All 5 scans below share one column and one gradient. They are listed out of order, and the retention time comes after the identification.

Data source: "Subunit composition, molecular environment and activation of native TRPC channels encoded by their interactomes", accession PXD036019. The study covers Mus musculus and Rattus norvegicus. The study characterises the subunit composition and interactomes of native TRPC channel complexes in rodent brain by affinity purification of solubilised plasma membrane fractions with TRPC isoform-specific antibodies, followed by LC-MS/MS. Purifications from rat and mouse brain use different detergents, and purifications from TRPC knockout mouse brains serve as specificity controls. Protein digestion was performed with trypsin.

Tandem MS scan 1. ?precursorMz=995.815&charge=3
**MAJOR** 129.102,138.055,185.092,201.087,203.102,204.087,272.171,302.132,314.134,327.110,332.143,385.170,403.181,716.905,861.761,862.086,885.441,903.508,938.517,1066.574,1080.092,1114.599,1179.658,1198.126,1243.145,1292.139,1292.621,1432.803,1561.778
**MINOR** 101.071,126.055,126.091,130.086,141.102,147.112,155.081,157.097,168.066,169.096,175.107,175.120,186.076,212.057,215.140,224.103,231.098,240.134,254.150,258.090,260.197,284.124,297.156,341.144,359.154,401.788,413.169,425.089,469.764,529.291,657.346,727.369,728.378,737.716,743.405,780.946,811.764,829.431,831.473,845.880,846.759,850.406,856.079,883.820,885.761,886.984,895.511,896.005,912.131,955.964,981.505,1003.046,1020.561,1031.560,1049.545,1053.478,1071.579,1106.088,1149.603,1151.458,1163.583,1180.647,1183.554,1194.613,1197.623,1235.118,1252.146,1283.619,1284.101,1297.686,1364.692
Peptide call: TTEAPC(+57.02)S(+79.97)PGSQQTKPGVIQPLAQAWPR [0.99]
Peak identities:
  101.071 immonium Q
  129.102 GV-CO internal
  141.102 AP-CO internal
  155.081 PG internal
  157.097 GV internal
  169.096 AP internal
  175.107 a2
  175.120 y1
  185.092 b2-H2O
  201.087 EA internal
  203.102 b2
  231.098 TE internal
  254.150 PGV internal
  258.090 PC(+57.02) internal
  272.171 y2
  284.124 TEA-H2O internal
  302.132 TEA internal
  314.134 b3-H2O
  332.143 b3
  385.170 b4-H2O
  403.181 b4
  425.089 PC(+57.02)S(+79.97) internal
  469.764 y8 2+
  529.291 y4
  657.346 y5
  716.905 y13 2+
  728.378 y6
  780.946 y14 2+
  831.473 y15 2+
  885.441 y24 3+
  885.761 y24 3+ isotope
  886.984 y16-NH3 2+
  895.511 y16 2+
  896.005 y16 2+ isotope
  938.517 y8
  1003.046 y18 2+
  1031.560 y19 2+
  1049.545 y9-NH3
  1066.574 y9
  1071.579 y20-NH3 2+
  1080.092 y20 2+
  1114.599 y21-H3PO4 2+
  1163.583 y21 2+
  1179.658 y10
  1180.647 y10 isotope
  1194.613 y22-H3PO4 2+
  1243.145 y23-H3PO4 2+
  1283.619 y23-NH3 2+
  1284.101 y23-NH3 2+ isotope
  1292.139 y23 2+
  1292.621 y23 2+ isotope
  1432.803 y13
Recorded at 61.6 min

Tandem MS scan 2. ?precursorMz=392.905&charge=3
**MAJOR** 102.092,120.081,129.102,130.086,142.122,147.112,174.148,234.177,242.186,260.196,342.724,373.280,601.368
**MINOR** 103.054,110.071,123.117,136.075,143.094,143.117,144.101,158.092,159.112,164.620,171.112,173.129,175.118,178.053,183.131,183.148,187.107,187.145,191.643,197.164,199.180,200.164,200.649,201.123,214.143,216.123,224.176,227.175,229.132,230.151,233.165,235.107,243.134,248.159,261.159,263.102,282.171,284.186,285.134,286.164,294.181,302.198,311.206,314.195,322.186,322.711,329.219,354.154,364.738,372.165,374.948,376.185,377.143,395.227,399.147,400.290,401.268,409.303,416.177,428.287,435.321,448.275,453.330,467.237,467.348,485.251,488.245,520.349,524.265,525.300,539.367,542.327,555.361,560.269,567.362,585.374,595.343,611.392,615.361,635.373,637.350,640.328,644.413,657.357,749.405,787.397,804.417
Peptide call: KISVNDFIIK [0.99]
Peak identities:
  120.081 immonium F
  129.102 y1-H2O
  130.086 y1-NH3
  147.112 y1
  187.145 y3 2+
  224.176 b2-H2O
  242.186 b2
  260.196 y2
  311.206 b3-H2O
  329.219 b3
  373.280 y3
  376.185 DFI internal
  377.143 NDF internal
  400.290 a4
  416.177 SVND internal
  428.287 b4
  520.349 y4
  525.300 b5-NH3
  542.327 b5
  635.373 y5
  640.328 b6-NH3
  657.357 b6
  749.405 y6
  787.397 b7-NH3
  804.417 b7
Recorded at 56.2 min

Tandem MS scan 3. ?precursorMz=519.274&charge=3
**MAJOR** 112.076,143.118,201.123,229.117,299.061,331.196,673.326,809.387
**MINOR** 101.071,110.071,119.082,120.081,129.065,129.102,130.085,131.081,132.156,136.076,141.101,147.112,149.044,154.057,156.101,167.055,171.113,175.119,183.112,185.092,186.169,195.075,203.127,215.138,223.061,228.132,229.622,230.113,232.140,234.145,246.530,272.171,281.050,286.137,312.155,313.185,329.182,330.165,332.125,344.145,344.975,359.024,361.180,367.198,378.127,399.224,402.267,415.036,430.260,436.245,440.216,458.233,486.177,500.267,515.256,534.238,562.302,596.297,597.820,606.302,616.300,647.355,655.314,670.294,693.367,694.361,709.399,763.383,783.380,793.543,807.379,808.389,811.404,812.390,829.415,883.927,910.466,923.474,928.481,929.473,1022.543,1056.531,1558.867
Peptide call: GIDLTQVK(+27.99)GTGPEGR [0.90]
Peak identities:
  101.071 immonium Q
  143.118 a2
  171.113 b2
  175.119 y1
  229.622 y4 2+
  232.140 y2
  286.137 b3
  312.155 DLT-H2O internal
  313.185 VK(+27.99)G internal
  329.182 TQV internal
  330.165 DLT internal
  361.180 y3
  399.224 b4
  458.233 y4
  500.267 b5
  515.256 y5
  616.300 y6
  655.314 y7-H2O
  673.326 y7
  709.399 b7-H2O
  811.404 y8-H2O
  812.390 y8-NH3
  829.415 y8
  910.466 y9-H2O
  923.474 b9-NH3
  928.481 y9
  929.473 y9 isotope
  1056.531 y10
Recorded at 51.5 min

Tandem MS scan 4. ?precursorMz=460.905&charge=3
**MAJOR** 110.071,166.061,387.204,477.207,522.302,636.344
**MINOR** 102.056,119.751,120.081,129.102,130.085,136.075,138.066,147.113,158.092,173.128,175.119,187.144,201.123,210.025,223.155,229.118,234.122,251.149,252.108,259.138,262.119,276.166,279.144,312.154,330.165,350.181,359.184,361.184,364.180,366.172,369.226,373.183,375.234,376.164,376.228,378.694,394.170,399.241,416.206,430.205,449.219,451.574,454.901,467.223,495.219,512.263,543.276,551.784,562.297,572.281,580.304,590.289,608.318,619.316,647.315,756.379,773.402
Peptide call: (+27.99)-HLDTLHNFVTR [0.85] / anything else [0.15]
Peak identities:
  110.071 immonium H
  120.081 immonium F
  138.066 a1
  158.092 y1-NH3
  166.061 b1
  173.128 VT-CO internal
  175.119 y1
  201.123 VT internal
  229.118 LD internal
  234.122 NF-CO internal
  251.149 a2
  252.108 HN internal
  259.138 y2-NH3
  262.119 NF internal
  276.166 y2
  279.144 b2
  312.154 LDT-H2O internal
  330.165 LDT internal
  361.184 NFV internal
  364.180 b6-H2O 2+
  366.172 a3
  373.183 b6 2+
  375.234 y3
  376.164 b3-H2O
  378.694 y6-NH3 2+
  387.204 y6 2+
  394.170 b3
  430.205 b7 2+
  454.901 precursor-H2O 3+
  467.223 a4
  477.207 b4-H2O
  495.219 b4
  512.263 LHNF internal
  522.302 y4
  543.276 y9-NH3 2+
  551.784 y9 2+
  590.289 b5-H2O
  619.316 y5-NH3
  636.344 y5
  756.379 y6-NH3
  773.402 y6
Recorded at 52.8 min

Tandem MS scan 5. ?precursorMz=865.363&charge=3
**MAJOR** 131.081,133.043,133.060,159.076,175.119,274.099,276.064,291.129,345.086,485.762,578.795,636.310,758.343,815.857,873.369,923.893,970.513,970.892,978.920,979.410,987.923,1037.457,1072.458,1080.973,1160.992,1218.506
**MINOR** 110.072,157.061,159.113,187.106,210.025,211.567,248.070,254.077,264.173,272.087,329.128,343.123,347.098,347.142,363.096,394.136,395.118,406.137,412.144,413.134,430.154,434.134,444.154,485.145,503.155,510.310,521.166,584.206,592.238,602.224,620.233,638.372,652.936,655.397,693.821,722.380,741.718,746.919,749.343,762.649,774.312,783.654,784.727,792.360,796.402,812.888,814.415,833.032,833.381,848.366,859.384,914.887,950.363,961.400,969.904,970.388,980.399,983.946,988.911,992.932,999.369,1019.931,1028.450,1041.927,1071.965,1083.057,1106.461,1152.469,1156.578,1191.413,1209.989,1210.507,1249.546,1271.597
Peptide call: SADC(+57.02)SVQTDDEDN(+0.98)ADWEQPVRR [0.99]
Peak identities:
  131.081 a2
  133.043 immonium C(cam)
  159.076 b2
  159.113 SV-CO internal
  175.119 y1
  187.106 SV internal
  248.070 C(+57.02)S internal
  264.173 y4 2+
  274.099 b3
  276.064 DC(+57.02) internal
  329.128 C(+57.02)SV-H2O internal
  345.086 DC(+57.02)S-H2O internal
  347.098 ADC(+57.02) internal
  347.142 C(+57.02)SV internal
  363.096 DC(+57.02)S internal
  406.137 a4
  434.134 b4
  485.762 y7 2+
  503.155 b5-H2O
  510.310 y4-NH3
  521.166 b5
  578.795 y9 2+
  592.238 a6
  602.224 b6-H2O
  620.233 b6
  636.310 y10 2+
  638.372 y5-NH3
  655.397 y5
  693.821 y11 2+
  749.343 y12-H2O 2+
  758.343 y12 2+
  815.857 y13 2+
  873.369 y14 2+
  914.887 y15-H2O 2+
  923.893 y15 2+
  970.513 y7
  978.920 y16-H2O 2+
  979.410 y16-NH3 2+
  987.923 y16 2+
  1028.450 y17-H2O 2+
  1037.457 y17 2+
  1071.965 y18-H2O 2+
  1072.458 y18-NH3 2+
  1080.973 y18 2+
  1152.469 y19-NH3 2+
  1156.578 y9
  1160.992 y19 2+
  1191.413 b11-NH3
  1209.989 y20-NH3 2+
  1210.507 y20-NH3 2+ isotope
  1218.506 y20 2+
Recorded at 44.1 min